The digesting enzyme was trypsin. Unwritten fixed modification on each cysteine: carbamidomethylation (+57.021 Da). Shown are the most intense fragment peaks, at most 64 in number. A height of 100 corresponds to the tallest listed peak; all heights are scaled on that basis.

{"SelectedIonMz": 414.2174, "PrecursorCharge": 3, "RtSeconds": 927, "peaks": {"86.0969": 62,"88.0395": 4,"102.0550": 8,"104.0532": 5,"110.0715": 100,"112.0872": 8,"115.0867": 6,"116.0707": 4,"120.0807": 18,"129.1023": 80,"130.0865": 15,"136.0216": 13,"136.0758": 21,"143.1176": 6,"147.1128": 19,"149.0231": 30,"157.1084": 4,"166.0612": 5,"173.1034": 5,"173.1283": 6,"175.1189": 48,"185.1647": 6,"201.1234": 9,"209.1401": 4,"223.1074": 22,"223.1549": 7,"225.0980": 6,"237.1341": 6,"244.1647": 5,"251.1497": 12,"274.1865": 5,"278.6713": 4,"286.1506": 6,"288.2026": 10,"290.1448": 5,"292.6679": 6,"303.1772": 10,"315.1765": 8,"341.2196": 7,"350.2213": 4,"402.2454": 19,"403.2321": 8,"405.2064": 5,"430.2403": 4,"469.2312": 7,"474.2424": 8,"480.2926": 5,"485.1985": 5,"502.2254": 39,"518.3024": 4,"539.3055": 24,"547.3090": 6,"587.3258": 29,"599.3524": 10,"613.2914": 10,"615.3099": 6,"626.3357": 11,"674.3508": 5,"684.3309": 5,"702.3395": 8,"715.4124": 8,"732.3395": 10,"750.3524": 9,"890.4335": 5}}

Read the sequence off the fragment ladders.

Precursor (3+) at m/z 414.2174: neutral mass 1239.630 Da.

In the y series, reading runs from the C-terminus and begins at water plus a proton (19.018):
y1 175.1189: +156.1011 = R
y2 303.1772: +128.0583 = Q
y3 402.2454: +99.0682 = V
y4 539.3055: +137.0601 = H
y5 626.3357: +87.0302 = S
Intact peptide (MH+) less the final y ion: 614.30 = an open gap

b series (read from the N-terminus; start 1.007, a proton):
b2 286.1506: +285.1433 = possibly E + R, or V + W
b4 502.2254: +216.0748 = possibly D + T, or E + S
b5 615.3099: +113.0845 = L/I
b6 702.3395: +87.0296 = S

These steps get as far as {285.1433}{216.0748}LSHVQR, leaving the gaps open. I and L are not distinguished.

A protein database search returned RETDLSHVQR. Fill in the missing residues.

Gap 285.1433 -> RE (285.144)
Gap 216.0748 -> TD (216.075)
Whole peptide: calculated 1239.632 Da, measured 1239.630.

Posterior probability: 0.99
Fragment annotation: y(1) = 175.1189, y(2) = 303.1772, y(3) = 402.2454, y(4) = 539.3055, y(5) = 626.3357, b(2) = 286.1506, b(4) = 502.2254, b(5) = 615.3099, b(6) = 702.3395, y(1)-H2O = 157.1084, b(4)-NH3 = 485.1985, b(6)-H2O = 684.3309, a(6) = 674.3508, Imm-L/I = 86.0969, Imm-D = 88.0395, Imm-E = 102.0550, Imm-H = 110.0715, Imm-R-NH3 = 112.0872